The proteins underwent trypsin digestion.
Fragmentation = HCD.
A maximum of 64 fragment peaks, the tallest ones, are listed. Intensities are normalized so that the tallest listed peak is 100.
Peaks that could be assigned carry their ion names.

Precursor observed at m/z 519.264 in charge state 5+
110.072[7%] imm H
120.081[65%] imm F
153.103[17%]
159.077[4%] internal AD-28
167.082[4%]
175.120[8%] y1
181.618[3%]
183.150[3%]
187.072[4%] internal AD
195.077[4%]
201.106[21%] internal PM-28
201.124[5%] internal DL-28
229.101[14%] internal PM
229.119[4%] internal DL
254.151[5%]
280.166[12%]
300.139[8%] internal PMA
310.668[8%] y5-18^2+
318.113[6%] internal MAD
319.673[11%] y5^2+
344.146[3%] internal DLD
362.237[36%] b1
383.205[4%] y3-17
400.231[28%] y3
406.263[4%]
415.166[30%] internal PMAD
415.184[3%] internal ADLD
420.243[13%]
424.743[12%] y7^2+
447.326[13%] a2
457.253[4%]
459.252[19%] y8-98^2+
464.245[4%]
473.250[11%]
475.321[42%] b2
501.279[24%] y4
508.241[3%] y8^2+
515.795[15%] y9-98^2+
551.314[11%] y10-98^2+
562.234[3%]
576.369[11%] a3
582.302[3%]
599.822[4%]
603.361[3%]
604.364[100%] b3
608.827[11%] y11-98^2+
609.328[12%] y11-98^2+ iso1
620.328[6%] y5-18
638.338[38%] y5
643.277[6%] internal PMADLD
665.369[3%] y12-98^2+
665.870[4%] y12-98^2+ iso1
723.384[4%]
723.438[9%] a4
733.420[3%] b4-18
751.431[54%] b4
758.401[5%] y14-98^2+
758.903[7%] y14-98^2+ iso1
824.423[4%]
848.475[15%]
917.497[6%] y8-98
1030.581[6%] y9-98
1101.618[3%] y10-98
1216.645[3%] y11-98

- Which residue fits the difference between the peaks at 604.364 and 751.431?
  The difference is 147.067, which corresponds to phenylalanine (F), residue mass 147.068.

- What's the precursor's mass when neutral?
  Neutral mass = 5 × (m/z − 1.00728) = 2591.284 Da.

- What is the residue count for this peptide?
  20 amino acid residues.

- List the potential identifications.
  1. [TMTpro]-GIEFPMADLDALS[Phospho]PIHTPQR (99%)

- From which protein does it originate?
  TOM1-like protein 2 (Tom1l2, Q5SRX1), residues 148 to 167.

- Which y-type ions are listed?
  y1, y3, y4, y5, y7 and y8.

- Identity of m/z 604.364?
  Peak at m/z 604.364, assigned b3: the first 3 residues (GIE), charge 1+.

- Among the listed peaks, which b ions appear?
  b1, b2, b3 and b4.